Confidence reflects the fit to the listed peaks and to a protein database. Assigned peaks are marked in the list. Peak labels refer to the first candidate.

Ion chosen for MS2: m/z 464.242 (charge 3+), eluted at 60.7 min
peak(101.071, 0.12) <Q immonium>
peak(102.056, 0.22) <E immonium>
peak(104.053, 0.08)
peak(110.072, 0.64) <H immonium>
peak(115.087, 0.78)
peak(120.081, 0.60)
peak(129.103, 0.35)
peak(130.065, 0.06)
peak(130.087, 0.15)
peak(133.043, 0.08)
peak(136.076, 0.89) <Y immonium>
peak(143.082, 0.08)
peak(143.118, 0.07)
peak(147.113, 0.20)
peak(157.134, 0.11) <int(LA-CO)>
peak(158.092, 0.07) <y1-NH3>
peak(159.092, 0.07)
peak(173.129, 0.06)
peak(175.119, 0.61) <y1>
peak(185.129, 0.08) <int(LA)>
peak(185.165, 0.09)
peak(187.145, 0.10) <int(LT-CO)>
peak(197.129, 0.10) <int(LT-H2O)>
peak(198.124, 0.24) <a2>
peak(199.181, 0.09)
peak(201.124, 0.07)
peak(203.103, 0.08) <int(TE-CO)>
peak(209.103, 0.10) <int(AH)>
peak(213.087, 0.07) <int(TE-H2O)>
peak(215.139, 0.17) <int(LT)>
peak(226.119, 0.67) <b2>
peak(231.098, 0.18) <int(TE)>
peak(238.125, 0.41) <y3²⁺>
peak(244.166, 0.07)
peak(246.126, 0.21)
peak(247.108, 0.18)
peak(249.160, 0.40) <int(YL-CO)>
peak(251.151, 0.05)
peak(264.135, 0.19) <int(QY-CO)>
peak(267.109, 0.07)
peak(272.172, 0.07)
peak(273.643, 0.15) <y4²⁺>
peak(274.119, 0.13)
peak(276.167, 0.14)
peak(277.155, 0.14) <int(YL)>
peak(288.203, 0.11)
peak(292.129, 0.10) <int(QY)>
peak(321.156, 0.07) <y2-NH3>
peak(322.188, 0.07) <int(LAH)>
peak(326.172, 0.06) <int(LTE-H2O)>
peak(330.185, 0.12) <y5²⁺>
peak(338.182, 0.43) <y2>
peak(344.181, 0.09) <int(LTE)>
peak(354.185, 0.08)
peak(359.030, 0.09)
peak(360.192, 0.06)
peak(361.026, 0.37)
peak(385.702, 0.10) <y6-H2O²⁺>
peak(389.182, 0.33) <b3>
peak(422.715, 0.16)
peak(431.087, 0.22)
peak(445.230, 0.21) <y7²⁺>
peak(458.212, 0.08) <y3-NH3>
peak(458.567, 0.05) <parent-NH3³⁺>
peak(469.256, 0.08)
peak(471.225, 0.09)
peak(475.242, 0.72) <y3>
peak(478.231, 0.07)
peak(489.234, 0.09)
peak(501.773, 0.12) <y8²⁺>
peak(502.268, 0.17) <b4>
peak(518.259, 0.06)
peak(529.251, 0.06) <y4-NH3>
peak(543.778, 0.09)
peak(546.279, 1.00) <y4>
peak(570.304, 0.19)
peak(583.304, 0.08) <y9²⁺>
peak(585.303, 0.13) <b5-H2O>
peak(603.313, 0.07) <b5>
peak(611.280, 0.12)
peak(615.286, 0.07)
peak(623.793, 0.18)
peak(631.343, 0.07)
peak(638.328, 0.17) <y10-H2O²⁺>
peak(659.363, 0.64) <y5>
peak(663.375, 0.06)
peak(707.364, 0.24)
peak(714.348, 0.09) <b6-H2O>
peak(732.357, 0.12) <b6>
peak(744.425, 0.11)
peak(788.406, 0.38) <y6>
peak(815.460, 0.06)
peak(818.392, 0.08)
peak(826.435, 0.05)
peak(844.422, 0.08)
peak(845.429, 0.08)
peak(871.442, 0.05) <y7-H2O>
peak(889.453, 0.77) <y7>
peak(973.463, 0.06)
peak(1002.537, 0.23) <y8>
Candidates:
#1 PQYLTELAHYR, very strong, 99%
Modifications: none
Elemental formula: C64H95N17O18
Calculated mass: 1389.7041 Da
Bonds covered: 9 of 10
Protein: Large ribosomal subunit protein uL4m (MRPL4, Q9BYD3)
Position in protein: 200-210
Species: Homo sapiens
Observed mass: 1389.704 Da

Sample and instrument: This sample is of Homo sapiens origin. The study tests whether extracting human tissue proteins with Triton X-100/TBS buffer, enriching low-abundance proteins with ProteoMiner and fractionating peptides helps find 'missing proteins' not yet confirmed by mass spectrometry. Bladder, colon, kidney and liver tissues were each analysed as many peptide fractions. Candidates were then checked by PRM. The sample: material: bladder tissue; method: LC-MS/MS, Q Exactive HF. Fragmentation | HCD.